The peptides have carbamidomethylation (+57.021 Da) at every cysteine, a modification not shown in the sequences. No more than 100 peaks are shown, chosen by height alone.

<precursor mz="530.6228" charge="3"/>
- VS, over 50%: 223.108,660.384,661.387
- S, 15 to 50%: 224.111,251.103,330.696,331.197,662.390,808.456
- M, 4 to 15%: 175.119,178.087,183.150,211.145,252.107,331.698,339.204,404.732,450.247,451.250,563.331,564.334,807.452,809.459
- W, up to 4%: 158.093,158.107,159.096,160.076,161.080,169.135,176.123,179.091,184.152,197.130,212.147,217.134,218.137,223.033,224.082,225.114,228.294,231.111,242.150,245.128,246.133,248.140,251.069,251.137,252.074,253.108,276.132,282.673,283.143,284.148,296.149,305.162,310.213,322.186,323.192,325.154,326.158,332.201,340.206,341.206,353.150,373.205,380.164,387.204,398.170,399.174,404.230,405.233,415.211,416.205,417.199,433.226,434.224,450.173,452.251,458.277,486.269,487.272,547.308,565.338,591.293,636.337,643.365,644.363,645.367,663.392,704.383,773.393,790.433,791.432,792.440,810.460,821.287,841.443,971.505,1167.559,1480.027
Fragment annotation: 158.093 y1-NH3, 159.096 y1-NH3 iso1, 175.119 y1, 176.123 y1 iso1, 183.150 a2, 184.152 a2 iso1, 211.145 b2, 212.147 b2 iso1, 296.149 y5^2, 310.213 b3, 591.293 y5, 704.383 y6, 841.443 y7, 1167.559 y9
Proposed peptides:
#1 LPVLYYHIPSMTR - 0.90
Mods: none
Bonds covered: 7 of 12
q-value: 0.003
Neutral mass: 1588.847 Da
Order taken from the database: L1-P2, P9-T12
Likely interfering peptide: SYFPIQFR [z=2] - 251.103 b2, 322.186 y2, 398.170 b3, 450.247 y3, 563.331 y4, 660.384 y5, 807.452 y6

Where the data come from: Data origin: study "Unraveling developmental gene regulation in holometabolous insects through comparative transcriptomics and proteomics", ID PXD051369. Derived from Bombyx mori. Sample details: material: whole animal; time: pupa, day 3 post-pupation; stage: pupa. The proteins had been digested by trypsin. Data were collected with HCD fragmentation on Orbitrap Exploris 480.